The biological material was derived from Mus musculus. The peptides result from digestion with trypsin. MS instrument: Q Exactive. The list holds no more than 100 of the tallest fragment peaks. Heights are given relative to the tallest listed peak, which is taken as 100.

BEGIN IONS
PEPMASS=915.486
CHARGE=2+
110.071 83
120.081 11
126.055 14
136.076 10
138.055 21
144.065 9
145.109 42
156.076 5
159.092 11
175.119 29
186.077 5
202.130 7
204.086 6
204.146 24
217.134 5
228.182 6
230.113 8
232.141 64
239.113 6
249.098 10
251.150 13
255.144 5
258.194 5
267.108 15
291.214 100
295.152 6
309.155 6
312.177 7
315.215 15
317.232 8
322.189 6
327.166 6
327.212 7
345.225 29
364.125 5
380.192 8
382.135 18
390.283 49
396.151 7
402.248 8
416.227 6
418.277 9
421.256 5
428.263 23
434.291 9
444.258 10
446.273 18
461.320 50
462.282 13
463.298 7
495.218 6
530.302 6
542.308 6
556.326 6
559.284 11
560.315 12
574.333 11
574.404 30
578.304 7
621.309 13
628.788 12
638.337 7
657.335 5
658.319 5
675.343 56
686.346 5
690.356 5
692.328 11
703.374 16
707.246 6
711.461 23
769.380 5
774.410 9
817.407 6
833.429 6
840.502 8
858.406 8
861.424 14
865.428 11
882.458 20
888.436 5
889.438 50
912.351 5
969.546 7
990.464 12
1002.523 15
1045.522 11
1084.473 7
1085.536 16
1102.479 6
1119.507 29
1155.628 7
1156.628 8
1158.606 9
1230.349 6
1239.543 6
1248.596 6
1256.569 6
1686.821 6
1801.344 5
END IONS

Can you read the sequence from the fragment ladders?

With a charge of 2+, the precursor at m/z 915.486 amounts to 1828.957 Da as a neutral molecule.

From a start of water plus a proton (19.018), the y ions read from the C-terminal end:
y1 291.214: +272.196 = K(+144.10)
y2 390.283: +99.069 = V
y3 461.320: +71.037 = A
y4 574.404: +113.084 = L/I
y5 711.461: +137.057 = H
y6 840.502: +129.041 = E
y7 969.546: +129.044 = E
y8 1155.628: +186.082 = W
From: last y ion; to: whole peptide (MH+); difference: 674.34 = residues not identified by this step

The b ladder begins at 1.007 (a proton) and is read from the N-terminus:
b1 232.141: +231.134 = S with the terminal +144.10
b2 345.225: +113.084 = L/I
b3 446.273: +101.048 = T
b4 560.315: +114.042 = N
b5 675.343: +115.028 = D
b6 861.424: +186.081 = W
b7 990.464: +129.040 = E
b8 1119.507: +129.043 = E
b9 1256.569: +137.062 = H

We match the spectrum to [+144.1021]-SLTNDWEEHLAVK[+144.1021], calculated mass 1828.956 Da. The steps do not tell L from I, so the letters chosen there are not shown by the ladders.

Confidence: 0.99
What each peak is: 110.071 -> imm(H); 145.109 -> whole tag; 159.092 -> imm(W); 204.146 -> a1; 232.141 -> b1; 239.113 -> int EH-CO; 249.098 -> int EH-H2O; 251.150 -> int HL; 267.108 -> int EH; 291.214 -> y1; 317.232 -> a2; 322.189 -> int HLA; 327.212 -> b2-H2O; 345.225 -> b2; 380.192 -> int EHL; 390.283 -> y2; 396.151 -> int EEH; 418.277 -> a3; 421.256 -> int HLAV; 428.263 -> b3-H2O; 446.273 -> b3; 461.320 -> y3; 542.308 -> b4-H2O; 560.315 -> b4; 574.404 -> y4; 628.788 -> b9++; 657.335 -> b5-H2O; 658.319 -> b5-NH3; 675.343 -> b5; 711.461 -> y5; 833.429 -> a6; 840.502 -> y6; 861.424 -> b6; 969.546 -> y7; 990.464 -> b7; 1102.479 -> b8-NH3; 1119.507 -> b8; 1155.628 -> y8; 1156.628 -> y8 13C; 1239.543 -> b9-NH3; 1256.569 -> b9